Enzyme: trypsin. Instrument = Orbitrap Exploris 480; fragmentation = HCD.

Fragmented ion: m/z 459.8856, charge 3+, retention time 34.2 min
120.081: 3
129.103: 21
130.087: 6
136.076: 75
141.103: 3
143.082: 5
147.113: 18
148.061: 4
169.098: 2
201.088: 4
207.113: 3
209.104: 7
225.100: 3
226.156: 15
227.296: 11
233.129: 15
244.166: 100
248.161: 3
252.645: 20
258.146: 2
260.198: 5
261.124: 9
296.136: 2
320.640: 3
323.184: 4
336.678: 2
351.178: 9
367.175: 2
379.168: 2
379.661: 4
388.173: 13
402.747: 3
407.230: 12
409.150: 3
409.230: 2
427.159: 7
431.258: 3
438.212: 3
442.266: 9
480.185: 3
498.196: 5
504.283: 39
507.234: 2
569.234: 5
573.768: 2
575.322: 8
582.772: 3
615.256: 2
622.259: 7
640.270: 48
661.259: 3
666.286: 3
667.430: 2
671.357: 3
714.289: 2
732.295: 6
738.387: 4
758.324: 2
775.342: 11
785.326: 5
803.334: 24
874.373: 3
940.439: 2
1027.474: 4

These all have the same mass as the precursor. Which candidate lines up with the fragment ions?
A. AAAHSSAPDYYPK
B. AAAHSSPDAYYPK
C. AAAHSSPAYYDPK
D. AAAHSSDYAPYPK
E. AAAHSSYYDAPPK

Candidate D.

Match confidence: 99%
Ion assignments: y1 = 147.113; y2 = 244.166; y3 = 407.230; y4 = 504.283; y4++ = 252.645; y5 = 575.322; y6 = 738.387; y8 = 940.439; y9 = 1027.474; y10++ = 582.772; b2 = 143.082; b4 = 351.178; b5 = 438.212; b7 = 640.270; b7++ = 320.640; b8 = 803.334; b9 = 874.373; y1-H2O = 129.103; y1-NH3 = 130.087; y2-H2O = 226.156; y10-H2O++ = 573.768; b6-H2O = 507.234; b7-H2O = 622.259; b8-H2O = 785.326; a4 = 323.184; a8 = 775.342; int AP-CO = 141.103; int AP = 169.098; int AH = 209.104; int HS = 225.100; int PY-CO = 233.129; int PY = 261.124; int AHS = 296.136; int AAHS = 367.175; int HSSD = 427.159; imm Y = 136.076